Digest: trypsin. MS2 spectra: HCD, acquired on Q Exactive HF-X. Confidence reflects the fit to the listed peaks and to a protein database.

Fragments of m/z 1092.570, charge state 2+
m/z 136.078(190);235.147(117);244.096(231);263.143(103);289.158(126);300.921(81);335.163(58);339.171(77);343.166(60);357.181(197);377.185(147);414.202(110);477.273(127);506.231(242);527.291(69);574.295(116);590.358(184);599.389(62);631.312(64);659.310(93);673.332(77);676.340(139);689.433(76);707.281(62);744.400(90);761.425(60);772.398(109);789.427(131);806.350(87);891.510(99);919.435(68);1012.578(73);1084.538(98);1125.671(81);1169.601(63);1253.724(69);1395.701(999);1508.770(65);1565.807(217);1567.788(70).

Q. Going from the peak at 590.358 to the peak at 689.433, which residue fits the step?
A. The observed gap, 99.075, agrees with the residue mass of valine (V), 99.068.

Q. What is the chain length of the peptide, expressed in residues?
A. The peptide has 19 residues.

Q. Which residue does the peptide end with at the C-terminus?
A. That is lysine (K).

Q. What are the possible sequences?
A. YVNELGLPEYDAMVLTQTK, probable, 90%

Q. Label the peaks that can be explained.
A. 477.273 y4, 590.358 y5 +L, 689.433 y6 +V, 891.510 y8 +AM, 1169.601 y10 +YD, 1395.701 y12 +PE, 1565.807 y14 +GL, 263.143 b2 +YV, 377.185 b3 +N, 506.231 b4 +E, 676.340 b6 +LG, 789.427 b7 +L, 659.310 b6-17, 772.398 b7-17, 235.147 a2, 761.425 a7, 244.096 internal NE, 339.171 internal NEL-18, 343.166 internal VNE, 357.181 internal NEL, 414.202 internal NELG, 707.281 internal PEYDAM, 136.078 Y immonium

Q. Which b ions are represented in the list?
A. b2, b3, b4, b6 and b7.